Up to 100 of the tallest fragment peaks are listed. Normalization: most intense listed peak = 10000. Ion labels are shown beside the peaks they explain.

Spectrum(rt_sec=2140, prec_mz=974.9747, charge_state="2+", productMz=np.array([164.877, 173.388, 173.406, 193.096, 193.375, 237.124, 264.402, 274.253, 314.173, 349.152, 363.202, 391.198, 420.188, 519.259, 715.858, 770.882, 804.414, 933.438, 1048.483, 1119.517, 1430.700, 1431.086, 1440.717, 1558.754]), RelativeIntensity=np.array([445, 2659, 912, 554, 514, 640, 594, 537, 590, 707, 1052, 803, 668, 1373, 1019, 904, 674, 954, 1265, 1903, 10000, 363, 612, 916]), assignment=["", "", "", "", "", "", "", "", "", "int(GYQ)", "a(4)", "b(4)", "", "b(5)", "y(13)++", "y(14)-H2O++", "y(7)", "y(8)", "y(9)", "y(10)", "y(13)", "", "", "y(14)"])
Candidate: AVGYQPTLADEMGALQER
Confidence: 90%
Chemical formula: C83H133N23O29S; Error: -0.6 ppm; Backbone bonds with an ion: 6 of 17; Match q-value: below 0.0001; Source protein: ATP synthase subunit beta (atpD1, A0A0D8FYN2); Protein's organism: Ferrimicrobium acidiphilum; Neutral mass: 1947.935 Da

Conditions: Source species: Ferrimicrobium acidiphilum DSM 19497. The sample: run type: fraction series; strain: DSM 19497; material: cells; fraction: basic reverse phase fraction 07. The digesting enzyme was trypsin. Spectra were acquired by HCD fragmentation; the instrument was Orbitrap Fusion.